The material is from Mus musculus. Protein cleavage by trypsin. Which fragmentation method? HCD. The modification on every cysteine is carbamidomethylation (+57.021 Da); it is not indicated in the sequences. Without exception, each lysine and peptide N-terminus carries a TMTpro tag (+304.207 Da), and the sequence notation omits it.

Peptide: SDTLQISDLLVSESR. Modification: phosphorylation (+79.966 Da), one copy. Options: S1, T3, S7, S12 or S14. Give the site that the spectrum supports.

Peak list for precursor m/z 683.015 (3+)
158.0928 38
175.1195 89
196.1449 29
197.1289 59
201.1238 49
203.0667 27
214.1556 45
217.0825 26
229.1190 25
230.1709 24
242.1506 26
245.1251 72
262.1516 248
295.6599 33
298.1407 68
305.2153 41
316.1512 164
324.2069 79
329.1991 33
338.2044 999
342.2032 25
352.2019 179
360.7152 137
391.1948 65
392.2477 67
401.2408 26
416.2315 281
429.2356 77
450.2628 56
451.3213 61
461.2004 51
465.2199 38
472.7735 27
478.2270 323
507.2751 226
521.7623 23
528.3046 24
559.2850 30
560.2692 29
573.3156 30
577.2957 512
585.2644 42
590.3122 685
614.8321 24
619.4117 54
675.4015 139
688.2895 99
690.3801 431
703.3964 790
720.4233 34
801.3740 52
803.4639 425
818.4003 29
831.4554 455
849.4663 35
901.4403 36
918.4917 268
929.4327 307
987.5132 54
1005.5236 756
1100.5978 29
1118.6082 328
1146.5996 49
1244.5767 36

T3 carries the modification: SDT(+79.97)LQISDLLVSESR. It is T3, and not S1, that fits b_1+ at 392.2477 and b_2+ at 507.2751. Looking at b_5+ at 929.4327, y_9+ at 1005.5236 and y_10+ at 1118.6082, the match is with T3, not with S7. Fits T3, not S12: y_5+ at 577.2957, y_6+ at 690.3801 and y_9+ at 1005.5236.

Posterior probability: 0.99
Assigned peaks: 175.1195 (y_1+), 262.1516 (y_2+), 391.1948 (y_3+), 478.2270 (y_4+), 577.2957 (y_5+), 690.3801 (y_6+), 803.4639 (y_7+), 918.4917 (y_8+), 1005.5236 (y_9+), 1118.6082 (y_10+), 392.2477 (b_1+), 507.2751 (b_2+), 688.2895 (b_3+), 801.3740 (b_4+), 929.4327 (b_5+), 1244.5767 (b_8+), 158.0928 (y_1-NH3+), 245.1251 (y_2-NH3+), 461.2004 (y_4-NH3+), 559.2850 (y_5-H2O+), 560.2692 (y_5-NH3+), 987.5132 (y_9-H2O+), 1100.5978 (y_10-H2O+), 614.8321 (y_11-H2O++), 590.3122 (b_3-H3PO4+), 703.3964 (b_4-H3PO4+), 831.4554 (b_5-H3PO4+), 1146.5996 (b_8-H3PO4+), 901.4403 (a_5+), 201.1238 (IS internal), 203.0667 (SD internal), 214.1556 (LQ-CO internal), 217.0825 (SE internal), 229.1190 (DL internal), 242.1506 (LQ internal), 298.1407 (ISD-H2O internal), 316.1512 (ISD internal), 342.2032 (DLL internal), 429.2356 (ISDL internal), 305.2153 (tag ion)